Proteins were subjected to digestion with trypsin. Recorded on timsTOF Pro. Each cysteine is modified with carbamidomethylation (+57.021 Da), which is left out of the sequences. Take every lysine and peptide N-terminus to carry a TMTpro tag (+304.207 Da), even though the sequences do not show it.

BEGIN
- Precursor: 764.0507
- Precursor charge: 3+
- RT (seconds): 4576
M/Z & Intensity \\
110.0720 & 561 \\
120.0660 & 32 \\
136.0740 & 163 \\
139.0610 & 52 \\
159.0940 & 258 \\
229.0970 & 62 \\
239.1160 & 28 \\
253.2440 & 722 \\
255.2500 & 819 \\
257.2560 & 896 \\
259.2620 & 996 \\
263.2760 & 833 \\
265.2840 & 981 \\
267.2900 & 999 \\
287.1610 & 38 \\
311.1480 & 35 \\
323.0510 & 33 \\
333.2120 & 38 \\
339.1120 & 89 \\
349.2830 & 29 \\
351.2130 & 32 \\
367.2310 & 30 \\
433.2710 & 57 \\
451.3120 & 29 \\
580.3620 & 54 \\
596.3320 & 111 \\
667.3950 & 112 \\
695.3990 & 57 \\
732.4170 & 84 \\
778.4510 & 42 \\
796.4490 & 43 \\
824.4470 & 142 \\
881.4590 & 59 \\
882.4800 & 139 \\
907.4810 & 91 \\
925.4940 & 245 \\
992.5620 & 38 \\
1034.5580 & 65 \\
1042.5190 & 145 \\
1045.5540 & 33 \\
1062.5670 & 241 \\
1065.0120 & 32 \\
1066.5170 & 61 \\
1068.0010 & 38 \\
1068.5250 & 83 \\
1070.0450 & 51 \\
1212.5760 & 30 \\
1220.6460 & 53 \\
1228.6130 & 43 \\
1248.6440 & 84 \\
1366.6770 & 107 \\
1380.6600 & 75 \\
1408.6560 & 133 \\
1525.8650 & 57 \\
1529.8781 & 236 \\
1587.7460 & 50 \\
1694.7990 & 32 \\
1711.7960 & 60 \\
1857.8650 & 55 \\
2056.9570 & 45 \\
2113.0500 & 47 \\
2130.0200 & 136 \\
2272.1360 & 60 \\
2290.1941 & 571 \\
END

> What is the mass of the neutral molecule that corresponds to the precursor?
Applying (m/z − 1.00728) × 3 yields 2289.130 Da.

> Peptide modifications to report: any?
Modifications to report: none.

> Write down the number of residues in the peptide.
Residues: 13.

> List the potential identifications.
QYVETHWCSQSEK
Assignment confidence: confident, 99%

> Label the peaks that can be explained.
110.0720 immonium H, 159.0940 immonium W, 925.4940 b5+, 1062.5670 b6+, 136.0740 immonium Y, 1042.5190 y6+, 824.4470 b4+, 882.4800 y5+, 1408.6560 b8+, 667.3950 y3+, 596.3320 b2+, 907.4810 b5-H2O+, 1248.6440 b7+, 1380.6600 a8+, 1034.5580 a6+, 695.3990 b3+, 433.2710 b1+, 1857.8650 y12+, 580.3620 y2+, 1228.6130 y7+, 796.4490 a4+, 1694.7990 y11+, 451.3120 y1+

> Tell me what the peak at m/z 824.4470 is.
Peak m/z 824.4470 -> b4+: the first 4 residues (QYVE), charge 1+.